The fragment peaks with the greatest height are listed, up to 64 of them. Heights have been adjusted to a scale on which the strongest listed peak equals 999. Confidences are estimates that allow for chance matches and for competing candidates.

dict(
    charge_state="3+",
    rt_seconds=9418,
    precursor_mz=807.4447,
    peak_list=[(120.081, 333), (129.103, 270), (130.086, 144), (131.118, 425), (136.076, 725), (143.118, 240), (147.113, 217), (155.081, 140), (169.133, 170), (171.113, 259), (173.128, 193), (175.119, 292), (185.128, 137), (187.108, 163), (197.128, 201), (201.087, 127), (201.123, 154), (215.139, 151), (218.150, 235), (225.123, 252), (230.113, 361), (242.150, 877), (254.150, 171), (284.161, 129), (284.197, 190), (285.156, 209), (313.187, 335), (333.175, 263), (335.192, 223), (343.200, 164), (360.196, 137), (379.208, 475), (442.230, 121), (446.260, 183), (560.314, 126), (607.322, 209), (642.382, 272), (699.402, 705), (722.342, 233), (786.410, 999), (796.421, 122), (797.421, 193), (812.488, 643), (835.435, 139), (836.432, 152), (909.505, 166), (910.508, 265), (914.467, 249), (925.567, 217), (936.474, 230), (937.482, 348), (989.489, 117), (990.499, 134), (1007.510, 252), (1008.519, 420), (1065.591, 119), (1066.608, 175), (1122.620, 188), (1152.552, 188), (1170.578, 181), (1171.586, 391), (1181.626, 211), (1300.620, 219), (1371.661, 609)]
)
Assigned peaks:
175.119: y1
360.196: y3
560.314: y5
786.410: y7
914.467: y8
171.113: b2
284.197: b3
1122.620: b11
143.118: a2
Candidate sequences:
* AVIVTDSSHVILSAIQPETVANR (90%)
PTMs: none | Formula: C105H178N30O35 | Precursor error: +2.1 ppm | Explained intensity: 16% | Bonds covered: 8 of 22 | Observed mass: 2419.312 Da | Residues whose order the peaks leave open: A1-V2, V4-I11, L12-I15, P17-E18, T19-V20, A21-N22
Further peaks fit a co-eluting peptide: VSTAEKTNTGYITQIIGPVIDAK [z=3] - y1 147.113, b2 187.108, y2 218.150, y3 333.175, y4 446.260, y6 642.382, y7 699.402, y8 812.488, y9 925.567, b10 989.489, b11 1152.552

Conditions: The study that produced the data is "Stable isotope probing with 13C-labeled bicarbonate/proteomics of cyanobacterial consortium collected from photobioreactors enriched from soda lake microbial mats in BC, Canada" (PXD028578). The sample: organism: cyanobacterial consortium (Candidatus Phormidium alkaliphilum with heterotrophic bacteria); material: cell pellet; treatment: 13C-bicarbonate (2% 13C); setting: stirred photobioreactor, 16:8 h light:dark. The sample was digested using trypsin. Spectra from Q Exactive, fragmentation method HCD.